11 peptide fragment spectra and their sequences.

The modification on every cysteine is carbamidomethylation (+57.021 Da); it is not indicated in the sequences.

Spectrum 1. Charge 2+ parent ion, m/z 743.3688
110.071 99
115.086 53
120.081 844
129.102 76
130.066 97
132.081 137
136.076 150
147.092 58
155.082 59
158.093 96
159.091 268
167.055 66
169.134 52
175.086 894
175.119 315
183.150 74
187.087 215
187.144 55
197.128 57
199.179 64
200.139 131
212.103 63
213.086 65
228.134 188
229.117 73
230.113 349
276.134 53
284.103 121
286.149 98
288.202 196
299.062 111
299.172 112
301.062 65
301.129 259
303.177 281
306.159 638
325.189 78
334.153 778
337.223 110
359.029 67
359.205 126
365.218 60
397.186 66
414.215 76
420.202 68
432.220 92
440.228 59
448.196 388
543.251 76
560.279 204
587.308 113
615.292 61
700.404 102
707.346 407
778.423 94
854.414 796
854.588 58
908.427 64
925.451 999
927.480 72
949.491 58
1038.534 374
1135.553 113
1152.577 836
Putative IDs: {"FWNLAFFQEQR": "near certain, 99%"}
Formula: C72H96N18O17
Calculated monoisotopic mass: 1484.7201 Da
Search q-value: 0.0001
Fragment annotation:
110.071 99 none
115.086 53 none
120.081 844 imm. F
129.102 76 none
130.066 97 none
132.081 137 none
136.076 150 none
147.092 58 none
155.082 59 none
158.093 96 y1-NH3
159.091 268 imm. W
167.055 66 none
169.134 52 none
175.086 894 none
175.119 315 y1
183.150 74 none
187.087 215 none
187.144 55 none
197.128 57 none
199.179 64 none
200.139 131 internal NL-CO
212.103 63 none
213.086 65 none
228.134 188 internal NL
229.117 73 none
230.113 349 none
276.134 53 internal FQ
284.103 121 none
286.149 98 y2-NH3
288.202 196 none
299.062 111 none
299.172 112 internal NLA
301.062 65 none
301.129 259 internal WN
303.177 281 y2
306.159 638 a2
325.189 78 none
334.153 778 b2
337.223 110 none
359.029 67 none
359.205 126 none
365.218 60 none
397.186 66 none
414.215 76 internal WNL
420.202 68 a3
432.220 92 y3
440.228 59 none
448.196 388 b3
543.251 76 y4-NH3
560.279 204 y4
587.308 113 none
615.292 61 b5-NH3
700.404 102 none
707.346 407 y5
778.423 94 none
854.414 796 y6
854.588 58 none
908.427 64 y7-NH3
925.451 999 y7
927.480 72 none
949.491 58 none
1038.534 374 y8
1135.553 113 y9-NH3
1152.577 836 y9

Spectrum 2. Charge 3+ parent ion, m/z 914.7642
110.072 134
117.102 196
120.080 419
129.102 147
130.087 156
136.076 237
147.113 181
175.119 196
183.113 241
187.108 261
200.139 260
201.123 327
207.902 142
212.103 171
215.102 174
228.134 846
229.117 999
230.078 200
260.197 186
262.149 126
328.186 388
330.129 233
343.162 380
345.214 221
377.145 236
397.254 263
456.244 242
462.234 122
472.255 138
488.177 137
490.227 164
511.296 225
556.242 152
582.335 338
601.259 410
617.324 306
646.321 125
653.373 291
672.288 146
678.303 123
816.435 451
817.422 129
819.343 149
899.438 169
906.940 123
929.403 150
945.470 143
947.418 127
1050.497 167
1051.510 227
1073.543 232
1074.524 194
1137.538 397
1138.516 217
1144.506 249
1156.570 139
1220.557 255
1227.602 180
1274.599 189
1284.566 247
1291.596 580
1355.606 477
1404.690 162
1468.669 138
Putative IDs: {"LDVQFDNIEEAIAM(ox)SSM(ox)YAANHLK": "near certain, 99%"}
Formula: C118H184N30O41S2
Calculated monoisotopic mass: 2741.2677 Da
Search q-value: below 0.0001
Fragment annotation:
110.072 134 imm. H
117.102 196 none
120.080 419 imm. F
129.102 147 y1-H2O
130.087 156 y1-NH3
136.076 237 imm. Y
147.113 181 y1
175.119 196 none
183.113 241 none
187.108 261 internal DV-CO
200.139 260 internal VQ-CO
201.123 327 a2
207.902 142 none
212.103 171 none
215.102 174 internal DV
228.134 846 internal VQ
229.117 999 b2
230.078 200 internal DN
260.197 186 y2
262.149 126 none
328.186 388 b3
330.129 233 internal EEA
343.162 380 internal DVQ
345.214 221 none
377.145 236 internal FDN
397.254 263 y3
456.244 242 b4
462.234 122 none
472.255 138 none
488.177 137 none
490.227 164 internal DVQF
511.296 225 y4
556.242 152 none
582.335 338 y5
601.259 410 none
617.324 306 none
646.321 125 none
653.373 291 y6
672.288 146 none
678.303 123 y12(2+)
816.435 451 y7
817.422 129 none
819.343 149 none
899.438 169 none
906.940 123 none
929.403 150 none
945.470 143 b8
947.418 127 none
1050.497 167 y9
1051.510 227 none
1073.543 232 none
1074.524 194 b9
1137.538 397 y10
1138.516 217 none
1144.506 249 none
1156.570 139 none
1220.557 255 none
1227.602 180 none
1274.599 189 b11
1284.566 247 y11
1291.596 580 none
1355.606 477 y12
1404.690 162 y13-CH4SO
1468.669 138 y13

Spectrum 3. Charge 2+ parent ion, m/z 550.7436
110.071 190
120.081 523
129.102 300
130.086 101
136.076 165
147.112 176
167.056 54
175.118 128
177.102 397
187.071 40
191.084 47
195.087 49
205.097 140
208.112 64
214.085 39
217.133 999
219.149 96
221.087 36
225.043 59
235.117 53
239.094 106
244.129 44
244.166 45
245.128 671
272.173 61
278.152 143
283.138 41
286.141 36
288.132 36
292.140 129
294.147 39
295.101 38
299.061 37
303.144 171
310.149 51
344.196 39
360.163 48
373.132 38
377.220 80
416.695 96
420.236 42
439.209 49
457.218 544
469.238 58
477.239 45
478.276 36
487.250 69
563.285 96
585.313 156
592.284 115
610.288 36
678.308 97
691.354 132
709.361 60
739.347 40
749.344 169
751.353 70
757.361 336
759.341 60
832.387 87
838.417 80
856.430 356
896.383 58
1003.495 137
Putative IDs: {"GFM(ox)ADGEVMK": "near certain, 99%"}
Formula: C46H73N11O16S2
Calculated monoisotopic mass: 1099.4678 Da
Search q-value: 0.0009
Fragment annotation:
110.071 190 none
120.081 523 imm. F
129.102 300 y1-H2O
130.086 101 y1-NH3
136.076 165 none
147.112 176 y1
167.056 54 none
175.118 128 none
177.102 397 a2
187.071 40 none
191.084 47 none
195.087 49 none
205.097 140 b2
208.112 64 none
214.085 39 none
217.133 999 none
219.149 96 none
221.087 36 none
225.043 59 none
235.117 53 none
239.094 106 none
244.129 44 none
244.166 45 none
245.128 671 none
272.173 61 none
278.152 143 y2
283.138 41 none
286.141 36 internal GEV
288.132 36 b3-CH4SO
292.140 129 none
294.147 39 none
295.101 38 none
299.061 37 none
303.144 171 none
310.149 51 none
344.196 39 none
360.163 48 none
373.132 38 internal ADGE
377.220 80 y3
416.695 96 none
420.236 42 none
439.209 49 none
457.218 544 none
469.238 58 none
477.239 45 none
478.276 36 none
487.250 69 none
563.285 96 y5
585.313 156 none
592.284 115 none
610.288 36 none
678.308 97 y6
691.354 132 none
709.361 60 none
739.347 40 none
749.344 169 y7
751.353 70 none
757.361 336 none
759.341 60 none
832.387 87 y8-CH4SO
838.417 80 none
856.430 356 none
896.383 58 y8
1003.495 137 none

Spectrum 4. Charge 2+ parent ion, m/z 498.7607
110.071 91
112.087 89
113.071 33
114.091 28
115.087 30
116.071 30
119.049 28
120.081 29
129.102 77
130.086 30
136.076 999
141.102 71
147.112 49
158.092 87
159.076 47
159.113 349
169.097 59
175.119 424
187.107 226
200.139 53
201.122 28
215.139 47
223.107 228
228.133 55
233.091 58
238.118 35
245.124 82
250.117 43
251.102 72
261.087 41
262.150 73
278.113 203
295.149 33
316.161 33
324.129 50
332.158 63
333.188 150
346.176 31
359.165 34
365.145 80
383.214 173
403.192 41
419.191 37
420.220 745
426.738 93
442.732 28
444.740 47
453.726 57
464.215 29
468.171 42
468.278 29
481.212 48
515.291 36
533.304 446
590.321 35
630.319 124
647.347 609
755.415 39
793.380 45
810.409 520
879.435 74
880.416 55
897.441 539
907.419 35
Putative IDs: {"VSYNISASR": "near certain, 99%"}
Formula: C42H69N13O15
Calculated monoisotopic mass: 995.5036 Da
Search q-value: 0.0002
Fragment annotation:
110.071 91 none
112.087 89 imm. R-NH3
113.071 33 none
114.091 28 none
115.087 30 none
116.071 30 none
119.049 28 none
120.081 29 none
129.102 77 none
130.086 30 none
136.076 999 imm. Y
141.102 71 none
147.112 49 none
158.092 87 y1-NH3
159.076 47 internal SA
159.113 349 a2
169.097 59 b2-H2O
175.119 424 y1
187.107 226 b2
200.139 53 internal NI-CO
201.122 28 internal IS
215.139 47 none
223.107 228 internal SY-CO
228.133 55 internal NI
233.091 58 internal SY-H2O
238.118 35 none
245.124 82 y2-NH3
250.117 43 internal YN-CO
251.102 72 internal SY
261.087 41 none
262.150 73 y2
278.113 203 internal YN
295.149 33 none
316.161 33 y3-NH3
324.129 50 none
332.158 63 b3-H2O
333.188 150 y3
346.176 31 none
359.165 34 none
365.145 80 internal SYN
383.214 173 none
403.192 41 y4-NH3
419.191 37 none
420.220 745 y4
426.738 93 none
442.732 28 none
444.740 47 none
453.726 57 none
464.215 29 b4
468.171 42 none
468.278 29 none
481.212 48 none
515.291 36 y5-H2O
533.304 446 y5
590.321 35 none
630.319 124 y6-NH3
647.347 609 y6
755.415 39 none
793.380 45 y7-NH3
810.409 520 y7
879.435 74 y8-H2O
880.416 55 y8-NH3
897.441 539 y8
907.419 35 none

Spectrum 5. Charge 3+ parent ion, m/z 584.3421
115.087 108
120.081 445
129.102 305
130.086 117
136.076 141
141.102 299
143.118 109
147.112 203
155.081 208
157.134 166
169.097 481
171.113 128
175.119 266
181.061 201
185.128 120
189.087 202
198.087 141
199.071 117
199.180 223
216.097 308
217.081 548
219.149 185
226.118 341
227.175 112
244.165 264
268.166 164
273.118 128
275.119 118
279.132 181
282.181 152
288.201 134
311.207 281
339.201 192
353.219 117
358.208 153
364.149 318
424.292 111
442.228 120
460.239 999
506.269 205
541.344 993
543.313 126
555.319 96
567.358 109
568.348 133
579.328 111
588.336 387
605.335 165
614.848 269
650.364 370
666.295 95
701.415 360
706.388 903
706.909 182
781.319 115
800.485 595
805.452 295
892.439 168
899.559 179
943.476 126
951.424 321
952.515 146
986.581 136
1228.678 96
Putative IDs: {"LGPALAAGNSVVLKPSEK": "near certain, 99%"}
Formula: C78H135N21O24
Calculated monoisotopic mass: 1749.9989 Da
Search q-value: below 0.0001
Fragment annotation:
115.087 108 none
120.081 445 none
129.102 305 y1-H2O
130.086 117 y1-NH3
136.076 141 none
141.102 299 none
143.118 109 a2
147.112 203 y1
155.081 208 none
157.134 166 none
169.097 481 none
171.113 128 b2
175.119 266 none
181.061 201 none
185.128 120 none
189.087 202 none
198.087 141 none
199.071 117 none
199.180 223 none
216.097 308 none
217.081 548 none
219.149 185 none
226.118 341 internal GPA
227.175 112 none
244.165 264 none
268.166 164 b3
273.118 128 none
275.119 118 none
279.132 181 none
282.181 152 internal PAL
288.201 134 none
311.207 281 a4
339.201 192 b4
353.219 117 internal PALA
358.208 153 none
364.149 318 none
424.292 111 none
442.228 120 y4-H2O
460.239 999 y4
506.269 205 none
541.344 993 none
543.313 126 none
555.319 96 none
567.358 109 none
568.348 133 none
579.328 111 y11(2+)
588.336 387 y5
605.335 165 none
614.848 269 y12(2+)
650.364 370 y13(2+)
666.295 95 none
701.415 360 y6
706.388 903 none
706.909 182 y14(2+)
781.319 115 none
800.485 595 y7
805.452 295 none
892.439 168 none
899.559 179 y8
943.476 126 none
951.424 321 none
952.515 146 none
986.581 136 y9
1228.678 96 y12

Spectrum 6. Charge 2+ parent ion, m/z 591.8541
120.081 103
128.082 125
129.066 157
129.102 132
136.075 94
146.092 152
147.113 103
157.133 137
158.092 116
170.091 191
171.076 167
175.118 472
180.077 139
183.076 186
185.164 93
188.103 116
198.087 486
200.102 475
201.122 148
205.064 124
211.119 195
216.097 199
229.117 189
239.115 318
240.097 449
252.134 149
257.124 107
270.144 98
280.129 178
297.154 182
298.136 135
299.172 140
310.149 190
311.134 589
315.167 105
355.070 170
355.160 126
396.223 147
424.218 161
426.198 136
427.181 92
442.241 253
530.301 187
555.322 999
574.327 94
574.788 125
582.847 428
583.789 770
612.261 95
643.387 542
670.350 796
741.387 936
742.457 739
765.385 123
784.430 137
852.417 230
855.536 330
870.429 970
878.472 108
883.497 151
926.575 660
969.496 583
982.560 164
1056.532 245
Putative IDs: {"QQAIVLNIQR": "near certain, 99%"}
Formula: C51H91N17O15
Calculated monoisotopic mass: 1181.6881 Da
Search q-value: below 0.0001
Fragment annotation:
120.081 103 none
128.082 125 none
129.066 157 none
129.102 132 none
136.075 94 none
146.092 152 none
147.113 103 none
157.133 137 none
158.092 116 y1-NH3
170.091 191 none
171.076 167 none
175.118 472 y1
180.077 139 none
183.076 186 none
185.164 93 none
188.103 116 none
198.087 486 none
200.102 475 none
201.122 148 none
205.064 124 none
211.119 195 none
216.097 199 none
229.117 189 none
239.115 318 b2-H2O
240.097 449 b2-NH3
252.134 149 none
257.124 107 b2
270.144 98 none
280.129 178 none
297.154 182 none
298.136 135 none
299.172 140 none
310.149 190 b3-H2O
311.134 589 b3-NH3
315.167 105 none
355.070 170 none
355.160 126 none
396.223 147 none
424.218 161 b4-NH3
426.198 136 none
427.181 92 none
442.241 253 none
530.301 187 y4
555.322 999 none
574.327 94 none
574.788 125 none
582.847 428 prec-H2O(2+)
583.789 770 none
612.261 95 none
643.387 542 y5
670.350 796 none
741.387 936 none
742.457 739 y6
765.385 123 none
784.430 137 none
852.417 230 none
855.536 330 y7
870.429 970 none
878.472 108 none
883.497 151 none
926.575 660 y8
969.496 583 none
982.560 164 none
1056.532 245 none

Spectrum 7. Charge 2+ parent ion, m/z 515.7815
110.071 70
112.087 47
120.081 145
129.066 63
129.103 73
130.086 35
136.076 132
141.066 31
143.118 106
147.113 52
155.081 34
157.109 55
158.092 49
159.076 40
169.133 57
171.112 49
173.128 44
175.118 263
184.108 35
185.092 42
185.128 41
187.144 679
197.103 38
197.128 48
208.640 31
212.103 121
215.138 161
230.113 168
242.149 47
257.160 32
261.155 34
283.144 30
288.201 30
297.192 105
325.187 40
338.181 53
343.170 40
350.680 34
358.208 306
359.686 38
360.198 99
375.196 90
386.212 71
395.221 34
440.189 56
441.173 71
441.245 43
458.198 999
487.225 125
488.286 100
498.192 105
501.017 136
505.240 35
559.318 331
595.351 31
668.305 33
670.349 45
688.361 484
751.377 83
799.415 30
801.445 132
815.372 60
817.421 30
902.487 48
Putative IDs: {"GATLEALAER": "near certain, 99%"}
Formula: C43H75N13O16
Calculated monoisotopic mass: 1029.5455 Da
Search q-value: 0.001
Fragment annotation:
110.071 70 none
112.087 47 imm. R-NH3
120.081 145 none
129.066 63 b2
129.103 73 none
130.086 35 none
136.076 132 none
141.066 31 none
143.118 106 none
147.113 52 none
155.081 34 none
157.109 55 y1-H2O
158.092 49 y1-NH3
159.076 40 none
169.133 57 none
171.112 49 none
173.128 44 none
175.118 263 y1
184.108 35 none
185.092 42 none
185.128 41 none
187.144 679 none
197.103 38 none
197.128 48 none
208.640 31 none
212.103 121 b3-H2O
215.138 161 none
230.113 168 b3
242.149 47 none
257.160 32 none
261.155 34 none
283.144 30 none
288.201 30 none
297.192 105 none
325.187 40 b4-H2O
338.181 53 none
343.170 40 none
350.680 34 none
358.208 306 none
359.686 38 none
360.198 99 none
375.196 90 y3
386.212 71 none
395.221 34 none
440.189 56 none
441.173 71 none
441.245 43 none
458.198 999 none
487.225 125 none
488.286 100 y4
498.192 105 none
501.017 136 none
505.240 35 none
559.318 331 y5
595.351 31 none
668.305 33 none
670.349 45 y6-H2O
688.361 484 y6
751.377 83 none
799.415 30 none
801.445 132 y7
815.372 60 none
817.421 30 none
902.487 48 y8

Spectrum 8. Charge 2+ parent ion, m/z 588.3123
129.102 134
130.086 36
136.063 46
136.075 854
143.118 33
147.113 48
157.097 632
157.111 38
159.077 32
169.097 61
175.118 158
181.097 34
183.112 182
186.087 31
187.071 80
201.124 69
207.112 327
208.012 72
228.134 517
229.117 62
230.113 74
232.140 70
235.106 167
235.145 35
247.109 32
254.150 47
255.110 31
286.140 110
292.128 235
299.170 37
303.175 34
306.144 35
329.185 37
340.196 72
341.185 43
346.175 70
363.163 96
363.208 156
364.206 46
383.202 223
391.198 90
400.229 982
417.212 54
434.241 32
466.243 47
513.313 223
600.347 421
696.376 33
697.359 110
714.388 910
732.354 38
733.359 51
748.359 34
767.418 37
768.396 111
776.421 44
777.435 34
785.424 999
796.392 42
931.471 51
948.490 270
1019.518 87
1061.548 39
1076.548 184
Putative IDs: {"VGAYANSLPAGR": "near certain, 99%"}
Formula: C51H82N16O16
Calculated monoisotopic mass: 1174.6095 Da
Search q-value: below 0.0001
Fragment annotation:
129.102 134 a2
130.086 36 none
136.063 46 none
136.075 854 imm. Y
143.118 33 none
147.113 48 none
157.097 632 b2
157.111 38 none
159.077 32 none
169.097 61 internal PA
175.118 158 y1
181.097 34 none
183.112 182 internal SL-H2O
186.087 31 internal AN
187.071 80 none
201.124 69 internal SL
207.112 327 internal AY-CO
208.012 72 none
228.134 517 b3
229.117 62 none
230.113 74 none
232.140 70 y2
235.106 167 internal AY
235.145 35 none
247.109 32 none
254.150 47 none
255.110 31 none
286.140 110 none
292.128 235 internal GAY
299.170 37 none
303.175 34 y3
306.144 35 internal AYA
329.185 37 none
340.196 72 none
341.185 43 none
346.175 70 none
363.163 96 internal GAYA
363.208 156 none
364.206 46 none
383.202 223 y4-NH3
391.198 90 b4
400.229 982 y4
417.212 54 none
434.241 32 none
466.243 47 none
513.313 223 y5
600.347 421 y6
696.376 33 y7-H2O
697.359 110 y7-NH3
714.388 910 y7
732.354 38 none
733.359 51 none
748.359 34 none
767.418 37 y8-H2O
768.396 111 y8-NH3
776.421 44 none
777.435 34 none
785.424 999 y8
796.392 42 none
931.471 51 none
948.490 270 y9
1019.518 87 y10
1061.548 39 none
1076.548 184 y11

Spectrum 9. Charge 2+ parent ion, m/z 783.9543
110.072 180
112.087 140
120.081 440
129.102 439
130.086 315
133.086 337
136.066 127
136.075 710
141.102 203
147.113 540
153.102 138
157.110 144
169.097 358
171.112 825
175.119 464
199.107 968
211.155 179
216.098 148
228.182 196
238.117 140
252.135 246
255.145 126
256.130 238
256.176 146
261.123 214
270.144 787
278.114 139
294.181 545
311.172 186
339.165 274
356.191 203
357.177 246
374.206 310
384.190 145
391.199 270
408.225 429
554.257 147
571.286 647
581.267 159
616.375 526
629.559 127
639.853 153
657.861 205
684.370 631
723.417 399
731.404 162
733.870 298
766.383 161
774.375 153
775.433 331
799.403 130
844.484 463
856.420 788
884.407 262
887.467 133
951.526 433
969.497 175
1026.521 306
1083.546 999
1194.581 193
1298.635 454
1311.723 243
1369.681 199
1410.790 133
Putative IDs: {"RVPLAADIDASVIAR": "very likely, 90%"}
Formula: C68H119N21O21
Calculated monoisotopic mass: 1565.8889 Da
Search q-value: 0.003
Fragment annotation:
110.072 180 none
112.087 140 imm. R-NH3
120.081 440 none
129.102 439 none
130.086 315 none
133.086 337 none
136.066 127 none
136.075 710 none
141.102 203 none
147.113 540 none
153.102 138 none
157.110 144 y1-H2O
169.097 358 none
171.112 825 none
175.119 464 y1
199.107 968 none
211.155 179 none
216.098 148 none
228.182 196 a2
238.117 140 none
252.135 246 none
255.145 126 none
256.130 238 none
256.176 146 b2
261.123 214 none
270.144 787 none
278.114 139 none
294.181 545 none
311.172 186 none
339.165 274 none
356.191 203 none
357.177 246 none
374.206 310 none
384.190 145 none
391.199 270 none
408.225 429 none
554.257 147 none
571.286 647 none
581.267 159 none
616.375 526 y6
629.559 127 none
639.853 153 none
657.861 205 none
684.370 631 none
723.417 399 b7
731.404 162 y7
733.870 298 none
766.383 161 none
774.375 153 none
775.433 331 prec-NH3(2+)
799.403 130 none
844.484 463 y8
856.420 788 none
884.407 262 none
887.467 133 none
951.526 433 b9
969.497 175 none
1026.521 306 none
1083.546 999 none
1194.581 193 none
1298.635 454 none
1311.723 243 y13
1369.681 199 none
1410.790 133 y14

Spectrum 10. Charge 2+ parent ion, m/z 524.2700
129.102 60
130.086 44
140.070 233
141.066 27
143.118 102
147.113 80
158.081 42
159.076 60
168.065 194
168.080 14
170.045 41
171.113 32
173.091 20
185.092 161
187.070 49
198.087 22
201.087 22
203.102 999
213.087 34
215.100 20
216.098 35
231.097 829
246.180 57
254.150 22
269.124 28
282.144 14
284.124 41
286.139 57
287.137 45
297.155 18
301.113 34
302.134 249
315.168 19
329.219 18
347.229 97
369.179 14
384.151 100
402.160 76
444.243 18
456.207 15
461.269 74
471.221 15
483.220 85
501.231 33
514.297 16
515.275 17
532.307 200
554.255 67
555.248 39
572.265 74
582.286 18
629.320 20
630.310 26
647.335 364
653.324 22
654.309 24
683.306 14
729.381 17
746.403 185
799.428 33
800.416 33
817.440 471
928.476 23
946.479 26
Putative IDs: {"TEAVDANTVK": "near certain, 99%"}
Formula: C43H74N12O18
Calculated monoisotopic mass: 1046.5244 Da
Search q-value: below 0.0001
Fragment annotation:
129.102 60 y1-H2O
130.086 44 y1-NH3
140.070 233 none
141.066 27 none
143.118 102 internal AV-CO
147.113 80 y1
158.081 42 none
159.076 60 internal DA-CO
168.065 194 none
168.080 14 none
170.045 41 none
171.113 32 internal AV
173.091 20 internal EA-CO
185.092 161 none
187.070 49 internal DA
198.087 22 internal NT-H2O
201.087 22 internal EA
203.102 999 a2
213.087 34 b2-H2O
215.100 20 internal VD
216.098 35 internal NT
231.097 829 b2
246.180 57 y2
254.150 22 none
269.124 28 internal ANT-H2O
282.144 14 none
284.124 41 b3-H2O
286.139 57 internal AVD
287.137 45 internal ANT
297.155 18 none
301.113 34 internal DAN
302.134 249 b3
315.168 19 y6-H2O(2+)
329.219 18 y3-H2O
347.229 97 y3
369.179 14 none
384.151 100 none
402.160 76 internal DANT
444.243 18 y4-NH3
456.207 15 none
461.269 74 y4
471.221 15 none
483.220 85 none
501.231 33 none
514.297 16 y5-H2O
515.275 17 none
532.307 200 y5
554.255 67 none
555.248 39 none
572.265 74 none
582.286 18 none
629.320 20 y6-H2O
630.310 26 y6-NH3
647.335 364 y6
653.324 22 none
654.309 24 none
683.306 14 none
729.381 17 y7-NH3
746.403 185 y7
799.428 33 y8-H2O
800.416 33 y8-NH3
817.440 471 y8
928.476 23 y9-H2O
946.479 26 y9

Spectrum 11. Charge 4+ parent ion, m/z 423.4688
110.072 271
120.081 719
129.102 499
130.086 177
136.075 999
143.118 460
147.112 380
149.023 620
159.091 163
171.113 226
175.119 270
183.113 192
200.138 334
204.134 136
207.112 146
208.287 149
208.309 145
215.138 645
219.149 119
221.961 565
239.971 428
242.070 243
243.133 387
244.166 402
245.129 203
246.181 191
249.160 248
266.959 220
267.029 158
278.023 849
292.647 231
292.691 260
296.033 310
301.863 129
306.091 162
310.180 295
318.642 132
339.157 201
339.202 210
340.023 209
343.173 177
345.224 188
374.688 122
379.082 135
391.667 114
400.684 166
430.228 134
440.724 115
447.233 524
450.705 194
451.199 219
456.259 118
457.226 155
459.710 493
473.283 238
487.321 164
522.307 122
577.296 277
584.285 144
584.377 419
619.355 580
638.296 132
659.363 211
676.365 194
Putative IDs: {"EKPFLYLDTHSGAGR": "very likely, 90%"}
Formula: C76H115N21O23
Calculated monoisotopic mass: 1689.8475 Da
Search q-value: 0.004
Fragment annotation:
110.072 271 imm. H
120.081 719 imm. F
129.102 499 none
130.086 177 none
136.075 999 imm. Y
143.118 460 none
147.112 380 none
149.023 620 none
159.091 163 none
171.113 226 none
175.119 270 y1
183.113 192 none
200.138 334 none
204.134 136 none
207.112 146 none
208.287 149 none
208.309 145 none
215.138 645 none
219.149 119 none
221.961 565 none
239.971 428 none
242.070 243 none
243.133 387 none
244.166 402 none
245.129 203 none
246.181 191 none
249.160 248 none
266.959 220 none
267.029 158 none
278.023 849 none
292.647 231 y6(2+)
292.691 260 none
296.033 310 none
301.863 129 none
306.091 162 none
310.180 295 none
318.642 132 none
339.157 201 none
339.202 210 none
340.023 209 none
343.173 177 y7(2+)
345.224 188 none
374.688 122 none
379.082 135 none
391.667 114 none
400.684 166 y8(2+)
430.228 134 none
440.724 115 none
447.233 524 y5
450.705 194 none
451.199 219 none
456.259 118 none
457.226 155 y9(2+)
459.710 493 none
473.283 238 none
487.321 164 none
522.307 122 none
577.296 277 none
584.285 144 y6
584.377 419 none
619.355 580 none
638.296 132 none
659.363 211 none
676.365 194 none

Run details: The proteins had been digested by trypsin. The spectra come from Q Exactive, and fragmentation was by HCD.